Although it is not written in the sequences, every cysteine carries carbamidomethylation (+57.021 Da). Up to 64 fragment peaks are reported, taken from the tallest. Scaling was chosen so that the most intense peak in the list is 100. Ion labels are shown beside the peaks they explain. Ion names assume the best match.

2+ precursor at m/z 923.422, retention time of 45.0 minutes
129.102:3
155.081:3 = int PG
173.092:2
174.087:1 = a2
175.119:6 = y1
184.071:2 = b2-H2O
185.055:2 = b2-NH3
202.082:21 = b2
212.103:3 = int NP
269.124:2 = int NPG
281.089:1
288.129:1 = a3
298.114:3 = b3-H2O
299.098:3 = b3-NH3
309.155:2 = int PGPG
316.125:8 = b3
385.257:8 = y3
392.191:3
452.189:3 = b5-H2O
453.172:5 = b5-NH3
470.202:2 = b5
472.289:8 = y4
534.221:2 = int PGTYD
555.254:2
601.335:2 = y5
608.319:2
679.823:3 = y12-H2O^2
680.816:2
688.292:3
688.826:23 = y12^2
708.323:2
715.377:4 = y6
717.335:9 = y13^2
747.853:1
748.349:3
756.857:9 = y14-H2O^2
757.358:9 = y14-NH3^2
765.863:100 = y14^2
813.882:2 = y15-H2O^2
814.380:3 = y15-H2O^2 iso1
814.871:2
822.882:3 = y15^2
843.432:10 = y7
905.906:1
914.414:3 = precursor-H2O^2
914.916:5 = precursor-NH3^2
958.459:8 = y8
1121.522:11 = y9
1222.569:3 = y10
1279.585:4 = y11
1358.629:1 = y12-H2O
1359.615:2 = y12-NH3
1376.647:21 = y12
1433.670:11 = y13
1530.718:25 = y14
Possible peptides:
- NSNPGPGTYDQNESPIR (0.99)
PTMs: none
Chemical formula: C76H116N24O30
Monoisotopic mass: 1844.8289 Da
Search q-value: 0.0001
Source protein: SHIPPO repeat domain-containing protein (GL50803_0091354, A8B9W3)
Measured neutral mass: 1844.829 Da

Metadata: The origin of the sample is Giardia lamblia ATCC 50803. Experimental condition: material: trophozoite cells; medium: TYI-S-33; strain: WB-C6; genotype: parental, metronidazole sensitive. Proteolysis was carried out with trypsin. The instrument in this experiment was Q Exactive Plus; ions were fragmented by HCD.